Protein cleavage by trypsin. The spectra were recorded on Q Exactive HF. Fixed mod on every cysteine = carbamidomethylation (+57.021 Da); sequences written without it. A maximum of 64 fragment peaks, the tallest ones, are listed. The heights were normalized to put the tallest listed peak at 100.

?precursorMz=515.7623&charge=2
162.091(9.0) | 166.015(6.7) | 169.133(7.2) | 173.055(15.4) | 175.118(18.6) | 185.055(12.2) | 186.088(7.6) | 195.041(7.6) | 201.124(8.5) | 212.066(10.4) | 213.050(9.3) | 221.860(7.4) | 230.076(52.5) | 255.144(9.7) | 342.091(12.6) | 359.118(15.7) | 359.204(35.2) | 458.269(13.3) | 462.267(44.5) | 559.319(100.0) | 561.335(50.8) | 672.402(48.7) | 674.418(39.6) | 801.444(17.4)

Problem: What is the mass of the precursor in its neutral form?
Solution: 1029.510 Da [(m/z − 1.00728) × 2].

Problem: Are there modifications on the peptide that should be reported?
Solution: No reportable modification.

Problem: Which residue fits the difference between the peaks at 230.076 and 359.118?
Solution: Spacing 129.042 -> glutamate (E), residue mass 129.043.

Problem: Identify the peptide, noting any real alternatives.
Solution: DNEITVSPR
ID confidence: near certain

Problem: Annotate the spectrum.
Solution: y1 = 175.118, y3 = 359.204, y4 = 458.269, y5 = 559.319, y6 = 672.402, y7 = 801.444, b2 = 230.076, b3 = 359.118, y2-NH3 = 255.144, b2-H2O = 212.066, b2-NH3 = 213.050, b3-NH3 = 342.091, int TV = 201.124

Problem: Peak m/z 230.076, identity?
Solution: The ion b2 accounts for m/z 230.076: the first 2 residues (DN), charge 1+.